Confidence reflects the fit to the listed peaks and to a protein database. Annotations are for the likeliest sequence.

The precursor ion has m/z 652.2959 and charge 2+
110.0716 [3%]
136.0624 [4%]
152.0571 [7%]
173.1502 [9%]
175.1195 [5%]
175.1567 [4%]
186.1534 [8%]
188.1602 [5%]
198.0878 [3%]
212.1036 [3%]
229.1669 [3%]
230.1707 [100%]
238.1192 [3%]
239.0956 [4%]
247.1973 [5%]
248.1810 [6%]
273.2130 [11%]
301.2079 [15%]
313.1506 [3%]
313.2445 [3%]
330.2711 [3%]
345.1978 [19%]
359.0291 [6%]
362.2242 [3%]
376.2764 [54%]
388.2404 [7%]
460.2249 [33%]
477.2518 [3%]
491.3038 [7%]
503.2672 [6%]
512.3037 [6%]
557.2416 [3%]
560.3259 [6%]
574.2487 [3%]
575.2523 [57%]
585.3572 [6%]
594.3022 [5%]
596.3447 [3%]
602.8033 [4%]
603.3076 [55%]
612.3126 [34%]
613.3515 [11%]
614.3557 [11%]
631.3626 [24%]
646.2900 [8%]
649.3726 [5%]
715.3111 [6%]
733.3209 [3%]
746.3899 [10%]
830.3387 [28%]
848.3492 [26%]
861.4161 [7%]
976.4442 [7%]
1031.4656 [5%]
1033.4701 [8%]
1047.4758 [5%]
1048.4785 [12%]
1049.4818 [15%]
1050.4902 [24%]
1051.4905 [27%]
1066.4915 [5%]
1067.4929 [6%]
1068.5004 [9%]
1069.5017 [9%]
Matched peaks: y1 376.2764; y2 491.3038; b1 345.1978; b2 460.2249; b3 575.2523; b4 646.2900; y3-H3PO4 560.3259; y4-H3PO4 631.3626; y5-H3PO4 746.3899; y6-H3PO4 861.4161; b3-H2O 557.2416; b5-H3PO4 715.3111; b6-H3PO4 830.3387; precursor-H3PO4++ 603.3076; cleaved tag 230.1707
Top hit: [TMT6plex]-DDDAS[Phospho]DK[TMT6plex] (high, 99%)
PTMs: a TMT 6/10/11-plex tag on the N-terminus, phosphorylation on S5 and a TMT 6/10/11-plex tag on K7
Mass error: +2.0 ppm
Intensity explained: 52%
Protein: 17S U2 SnRNP complex component HTATSF1 (Htatsf1, Q8BGC0)
Position in protein: 693-699
Organism: Mus musculus
Neutral mass: 1302.577 Da
Order not shown by the fragments: none

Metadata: Sample organism: Mus musculus. Recorded for this sample: strain: C57BL/6J; material: pancreatic islets.